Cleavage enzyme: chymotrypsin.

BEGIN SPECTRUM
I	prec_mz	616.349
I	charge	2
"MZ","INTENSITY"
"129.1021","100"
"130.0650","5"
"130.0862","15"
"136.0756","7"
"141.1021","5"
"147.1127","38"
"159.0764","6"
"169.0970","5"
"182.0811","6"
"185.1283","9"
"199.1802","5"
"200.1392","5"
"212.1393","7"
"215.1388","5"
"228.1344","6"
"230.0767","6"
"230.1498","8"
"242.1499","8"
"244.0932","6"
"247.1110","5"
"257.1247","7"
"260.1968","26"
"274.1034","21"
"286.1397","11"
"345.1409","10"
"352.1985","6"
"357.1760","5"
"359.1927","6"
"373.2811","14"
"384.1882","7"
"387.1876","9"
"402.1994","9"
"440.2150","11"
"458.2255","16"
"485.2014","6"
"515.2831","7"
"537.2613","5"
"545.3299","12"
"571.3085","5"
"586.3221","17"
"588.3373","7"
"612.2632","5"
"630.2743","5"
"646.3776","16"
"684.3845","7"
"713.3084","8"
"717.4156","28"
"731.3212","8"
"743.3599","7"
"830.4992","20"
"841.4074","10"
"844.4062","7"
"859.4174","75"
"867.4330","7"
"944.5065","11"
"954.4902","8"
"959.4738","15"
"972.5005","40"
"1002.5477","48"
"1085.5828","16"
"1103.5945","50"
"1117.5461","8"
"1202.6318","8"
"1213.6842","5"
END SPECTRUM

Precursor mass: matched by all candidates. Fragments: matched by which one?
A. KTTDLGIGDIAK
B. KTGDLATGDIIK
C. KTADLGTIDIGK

The answer is B, KTGDLATGDIIK.

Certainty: 0.99
Fragment assignments: 129.1021 y1-H2O; 130.0862 y1-NH3; 147.1127 y1; 159.0764 TG internal; 185.1283 LA internal; 212.1393 b2-H2O; 230.1498 b2; 260.1968 y2; 274.1034 TGD internal; 286.1397 GDL internal; 345.1409 ATGD internal; 357.1760 GDLA internal; 373.2811 y3; 384.1882 b4-H2O; 387.1876 TGDL internal; 402.1994 b4; 515.2831 b5; 545.3299 y5; 586.3221 b6; 646.3776 y6; 717.4156 y7; 830.4992 y8; 841.4074 b9-H2O; 859.4174 b9; 944.5065 a10; 954.4902 b10-H2O; 972.5005 b10; 1002.5477 y10; 1085.5828 b11; 1103.5945 y11